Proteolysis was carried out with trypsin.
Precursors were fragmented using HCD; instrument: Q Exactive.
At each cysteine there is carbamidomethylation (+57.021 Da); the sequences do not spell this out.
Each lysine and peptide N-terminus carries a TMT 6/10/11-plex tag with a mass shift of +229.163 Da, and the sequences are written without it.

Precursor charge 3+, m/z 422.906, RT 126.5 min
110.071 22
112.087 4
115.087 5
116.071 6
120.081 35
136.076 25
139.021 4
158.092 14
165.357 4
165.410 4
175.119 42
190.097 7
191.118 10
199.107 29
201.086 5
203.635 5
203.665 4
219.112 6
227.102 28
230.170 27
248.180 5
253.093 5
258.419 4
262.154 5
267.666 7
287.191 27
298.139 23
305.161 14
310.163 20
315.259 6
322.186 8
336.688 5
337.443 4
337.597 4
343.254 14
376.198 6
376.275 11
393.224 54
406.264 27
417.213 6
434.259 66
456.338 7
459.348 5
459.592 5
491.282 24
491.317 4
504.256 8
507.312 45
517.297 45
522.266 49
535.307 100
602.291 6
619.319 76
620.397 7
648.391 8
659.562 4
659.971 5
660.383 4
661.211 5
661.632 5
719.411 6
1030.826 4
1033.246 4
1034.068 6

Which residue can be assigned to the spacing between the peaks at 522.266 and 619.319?
Spacing 97.053 -> proline (P), residue mass 97.053.

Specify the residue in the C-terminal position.
R (arginine).

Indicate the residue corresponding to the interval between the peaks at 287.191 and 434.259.
The step is 147.068; phenylalanine (F) has residue mass 147.068 and matches it.

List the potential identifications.
GFTIPEAFR (confidence 99%)

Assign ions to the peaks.
- b3, 535.307
- y5, 619.319
- b2, 434.259
- y3, 393.224
- y4, 522.266
- a3, 507.312
- b3-H2O, 517.297
- y1, 175.119
- imm. F, 120.081
- PE-CO internal, 199.107
- PE internal, 227.102
- intact tag, 230.170
- a2, 406.264
- b1, 287.191
- PEA internal, 298.139
- y5²⁺, 310.163
- y2-NH3, 305.161
- y1-NH3, 158.092
- AF-CO internal, 191.118
- y2, 322.186
- y4-H2O, 504.256
- b4, 648.391
- a4, 620.397
- y5-NH3, 602.291
- AF internal, 219.112
- y3-NH3, 376.198
- EA internal, 201.086
- imm. R-NH3, 112.087

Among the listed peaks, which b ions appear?
b1, b2, b3 and b4.

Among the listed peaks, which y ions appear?
y1, y2, y3, y4 and y5.

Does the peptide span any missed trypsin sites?
No.